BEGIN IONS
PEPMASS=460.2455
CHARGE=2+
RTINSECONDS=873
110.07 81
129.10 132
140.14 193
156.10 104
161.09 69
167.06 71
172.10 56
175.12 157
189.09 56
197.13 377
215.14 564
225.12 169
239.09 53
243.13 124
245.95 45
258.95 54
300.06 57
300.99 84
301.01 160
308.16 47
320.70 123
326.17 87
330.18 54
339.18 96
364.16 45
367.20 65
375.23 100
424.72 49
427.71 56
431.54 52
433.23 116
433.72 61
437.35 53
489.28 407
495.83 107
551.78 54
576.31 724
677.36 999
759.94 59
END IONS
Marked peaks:
161.09  internal TS-28
175.12  y1
189.09  internal TS
215.14  a2
225.12  b2-18
243.13  b2
326.17  b3-18
330.18  y5-18^2+
339.18  y5^2+
375.23  y2
489.28  y3
576.31  y4
677.36  y5
Top candidate: ELTSNK[Lactyl]R (confidence 75%); else something else (confidence 25%)
Neutral mass: 918.476 Da

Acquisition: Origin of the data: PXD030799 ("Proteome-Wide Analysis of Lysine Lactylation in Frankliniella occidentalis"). The origin of the sample is Frankliniella sp. BIOUG14947-G11. Sample conditions: material: whole insect; extract: anti-lactyllysine immunoaffinity enrichment. Enzyme used for proteolysis: trypsin. Fragmentation: HCD; instrument: Q Exactive HF.